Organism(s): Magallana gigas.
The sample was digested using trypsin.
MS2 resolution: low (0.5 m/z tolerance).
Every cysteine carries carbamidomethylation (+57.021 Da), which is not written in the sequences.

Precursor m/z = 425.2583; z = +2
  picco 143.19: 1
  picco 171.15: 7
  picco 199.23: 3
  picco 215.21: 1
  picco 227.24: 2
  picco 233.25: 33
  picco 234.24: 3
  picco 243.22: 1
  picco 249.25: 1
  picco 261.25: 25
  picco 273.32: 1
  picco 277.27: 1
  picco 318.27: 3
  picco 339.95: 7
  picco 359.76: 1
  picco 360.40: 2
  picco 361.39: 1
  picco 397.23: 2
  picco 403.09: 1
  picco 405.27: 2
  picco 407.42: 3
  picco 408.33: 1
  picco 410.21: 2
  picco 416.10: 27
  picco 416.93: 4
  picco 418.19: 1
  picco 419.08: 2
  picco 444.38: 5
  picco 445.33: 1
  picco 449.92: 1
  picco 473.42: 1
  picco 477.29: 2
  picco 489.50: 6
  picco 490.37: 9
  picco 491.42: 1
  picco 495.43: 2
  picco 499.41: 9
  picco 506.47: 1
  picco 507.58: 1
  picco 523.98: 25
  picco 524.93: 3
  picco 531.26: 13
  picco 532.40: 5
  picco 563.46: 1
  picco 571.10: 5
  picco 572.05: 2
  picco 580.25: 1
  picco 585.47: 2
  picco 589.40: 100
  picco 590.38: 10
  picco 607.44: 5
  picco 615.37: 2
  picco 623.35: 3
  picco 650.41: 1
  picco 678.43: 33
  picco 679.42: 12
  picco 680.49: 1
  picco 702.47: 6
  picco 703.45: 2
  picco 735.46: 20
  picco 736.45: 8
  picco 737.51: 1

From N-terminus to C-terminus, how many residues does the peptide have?
The peptide has 7 residues.

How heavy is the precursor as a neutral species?
Taking the proton mass 1.00728 off the m/z and then multiplying by 2 gives 848.502 Da.

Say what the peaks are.
y4 = 490.37 | y5 = 589.40 | y6 = 702.47 | b2 = 261.25 | b6 = 703.45 | a2 = 233.25 | parent-H2O++ = 416.10 | y4 isotope = 491.42

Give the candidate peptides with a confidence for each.
1. FLVETIK (99%)

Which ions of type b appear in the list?
b2 and b6.

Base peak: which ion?
The ion y5 gives the peak at m/z 589.40; it corresponds to the last 5 residues (VETIK), charge 1+.